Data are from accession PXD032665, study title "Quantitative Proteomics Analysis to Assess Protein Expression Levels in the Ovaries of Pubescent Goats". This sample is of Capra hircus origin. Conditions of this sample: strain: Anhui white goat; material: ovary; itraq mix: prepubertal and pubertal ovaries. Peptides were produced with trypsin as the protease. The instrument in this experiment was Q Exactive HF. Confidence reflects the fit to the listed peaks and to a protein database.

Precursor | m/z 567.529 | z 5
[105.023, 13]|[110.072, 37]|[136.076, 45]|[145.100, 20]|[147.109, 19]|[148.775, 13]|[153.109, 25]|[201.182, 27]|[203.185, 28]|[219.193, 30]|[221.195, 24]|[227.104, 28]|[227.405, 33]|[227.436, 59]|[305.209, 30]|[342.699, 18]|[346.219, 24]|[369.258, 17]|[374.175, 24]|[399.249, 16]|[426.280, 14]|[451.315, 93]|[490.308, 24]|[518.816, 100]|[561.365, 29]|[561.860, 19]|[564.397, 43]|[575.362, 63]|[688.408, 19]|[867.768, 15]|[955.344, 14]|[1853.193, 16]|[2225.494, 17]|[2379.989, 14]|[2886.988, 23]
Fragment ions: 451.315: y1 +K[+304.2054]; 564.397: y2 +L; 369.258: b1 2+ +[+304.2054]-K[+304.2054]; 426.280: b2 2+ +N; 490.308: b3 2+ +Q; 518.816: b4 2+ +G; 575.362: b5 2+ +I; 688.408: b7 2+ +PE; 227.104: internal PE; 136.076: imm. Y; 305.209: intact tag
Suggested sequence: [+304.2054]-K[+304.2054]NQGIPEFYGDDIALLK[+304.2054]
Estimated probability: 99%
Mods: an iTRAQ 8-plex tag on the N-terminus, an iTRAQ 8-plex tag on K1 and an iTRAQ 8-plex tag on K17
Molecular formula: C109[13C]21H209N30[15N]3O36
Share of listed intensity explained: 46%
Bonds covered: 8 of 16
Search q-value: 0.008
Measured neutral mass: 2832.609 Da